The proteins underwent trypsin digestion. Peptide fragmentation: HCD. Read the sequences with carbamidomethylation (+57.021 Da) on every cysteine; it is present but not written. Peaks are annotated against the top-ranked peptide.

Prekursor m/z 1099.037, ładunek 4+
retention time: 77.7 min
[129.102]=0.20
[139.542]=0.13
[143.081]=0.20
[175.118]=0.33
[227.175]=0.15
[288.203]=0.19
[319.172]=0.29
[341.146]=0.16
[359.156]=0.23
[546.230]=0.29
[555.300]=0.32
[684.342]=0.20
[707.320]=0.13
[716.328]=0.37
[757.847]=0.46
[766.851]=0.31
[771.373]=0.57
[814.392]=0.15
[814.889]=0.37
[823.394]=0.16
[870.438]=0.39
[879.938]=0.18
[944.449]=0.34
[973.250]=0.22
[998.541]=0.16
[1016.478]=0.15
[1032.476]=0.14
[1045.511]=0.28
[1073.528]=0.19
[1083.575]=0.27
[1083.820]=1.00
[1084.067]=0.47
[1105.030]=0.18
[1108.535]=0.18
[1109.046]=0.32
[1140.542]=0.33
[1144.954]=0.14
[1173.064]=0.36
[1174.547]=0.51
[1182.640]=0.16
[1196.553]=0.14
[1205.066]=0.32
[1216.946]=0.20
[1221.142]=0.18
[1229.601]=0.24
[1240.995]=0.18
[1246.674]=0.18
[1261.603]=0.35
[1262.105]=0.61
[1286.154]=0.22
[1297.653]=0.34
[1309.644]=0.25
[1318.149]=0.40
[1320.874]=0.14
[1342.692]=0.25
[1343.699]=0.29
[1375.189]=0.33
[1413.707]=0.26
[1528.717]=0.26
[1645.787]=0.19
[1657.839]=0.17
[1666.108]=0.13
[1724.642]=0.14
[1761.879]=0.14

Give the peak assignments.
175.118 (y1); 319.172 (y3); 555.300 (y5); 684.342 (y6); 771.373 (y7); 870.438 (y8); 998.541 (y9); 1413.707 (y12); 1528.717 (y13); 1105.030 (y18++); 1140.542 (y19++); 1205.066 (y20++); 1261.603 (y21++); 1318.149 (y22++); 143.081 (b2); 944.449 (b9); 1045.511 (b10); 1174.547 (b11); 716.328 (b13++); 766.851 (b14++); 1645.787 (b15); 823.394 (b15++); 879.938 (b16++); 1108.535 (y19-CH4SO++); 1173.064 (y20-CH4SO++); 1196.553 (y20-NH3++); 1229.601 (y21-CH4SO++); 1309.644 (y22-NH3++); 707.320 (b13-H2O++); 757.847 (b14-H2O++); 814.392 (b15-H2O++); 814.889 (b15-NH3++); 1084.067 (b20-H2O++); 227.175 (int(LL)); 341.146 (int(TEQ-H2O)); 359.156 (int(TEQ)); 1109.046 (y19-CH4SO++ isotope); 1262.105 (y21++ isotope)

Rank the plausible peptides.
AAASATREWTEQETLLLLEALEM[Oxidation]YKDDWNKVSEHVGSR
How sure: almost certain, 99%

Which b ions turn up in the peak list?
b2, b9, b10, b11, b13, b14, b15 and b16.

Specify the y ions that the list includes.
y1, y3, y5, y6, y7, y8, y9, y12, y13, y18, y19, y20, y21 and y22.

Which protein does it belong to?
SWI/SNF complex subunit SMARCC2 (SMARCC2, Q8TAQ2), residues 593 to 630.

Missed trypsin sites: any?
3, on the C-terminal side of R7, K25 and K30.